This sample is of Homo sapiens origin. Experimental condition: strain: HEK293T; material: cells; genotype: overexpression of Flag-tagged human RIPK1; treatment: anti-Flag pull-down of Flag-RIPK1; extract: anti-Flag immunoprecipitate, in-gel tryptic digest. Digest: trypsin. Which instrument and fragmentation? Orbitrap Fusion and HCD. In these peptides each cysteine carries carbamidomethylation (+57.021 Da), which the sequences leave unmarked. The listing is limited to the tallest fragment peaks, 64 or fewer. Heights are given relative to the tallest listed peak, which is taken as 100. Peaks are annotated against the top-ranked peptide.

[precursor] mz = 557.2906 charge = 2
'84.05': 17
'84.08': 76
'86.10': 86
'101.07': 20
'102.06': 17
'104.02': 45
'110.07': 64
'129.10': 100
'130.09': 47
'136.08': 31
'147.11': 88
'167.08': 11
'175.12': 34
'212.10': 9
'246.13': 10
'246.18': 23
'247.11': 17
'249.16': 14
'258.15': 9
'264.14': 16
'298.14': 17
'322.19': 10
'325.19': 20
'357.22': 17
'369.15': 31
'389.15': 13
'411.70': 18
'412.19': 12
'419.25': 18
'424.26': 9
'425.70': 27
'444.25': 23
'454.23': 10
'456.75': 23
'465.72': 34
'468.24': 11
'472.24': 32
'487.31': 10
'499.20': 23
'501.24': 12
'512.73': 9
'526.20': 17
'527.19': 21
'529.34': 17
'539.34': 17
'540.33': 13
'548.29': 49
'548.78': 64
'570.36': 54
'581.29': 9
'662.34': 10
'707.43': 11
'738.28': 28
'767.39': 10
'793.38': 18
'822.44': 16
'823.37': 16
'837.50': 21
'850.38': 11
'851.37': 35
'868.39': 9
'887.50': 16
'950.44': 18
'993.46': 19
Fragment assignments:
| m/z | ion |
|---|---|
| 147.11 | y1 +K |
| 246.18 | y2 +V |
| 570.36 | y5 +PNI |
| 707.43 | y6 +H |
| 822.44 | y7 +D |
| 868.39 | b7 |
| 129.10 | y1-H2O |
| 130.09 | y1-NH3 |
| 389.15 | b3-H2O |
| 526.20 | b4-H2O |
| 527.19 | b4-NH3 |
| 738.28 | b6-NH3 |
| 369.15 | b6-H2O(2+) |
| 850.38 | b7-H2O |
| 851.37 | b7-NH3 |
| 425.70 | b7-H2O(2+) |
| 950.44 | b8-NH3 |
| 101.07 | a1 |
| 264.14 | a2 |
| 548.29 | prec-H2O(2+) |
| 548.78 | prec-NH3(2+) |
| 212.10 | internal PN |
| 325.19 | internal PNI |
| 424.26 | internal PNIV |
| 84.05 | Imm-Q-NH3 |
| 84.08 | Imm-K-NH3 |
| 86.10 | Imm-L/I |
| 110.07 | Imm-H |
| 136.08 | Imm-Y |
Likeliest peptide: QYDHPNIVK
How sure: very high
Elemental formula: C50H76N14O15
Theoretical neutral mass: 1112.5615 Da
Explained intensity: 63%
Bond coverage: 5 of 8
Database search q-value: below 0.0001
Neutral mass: 1112.567 Da
Residues the ladder does not order: Q1-Y2, P5-I7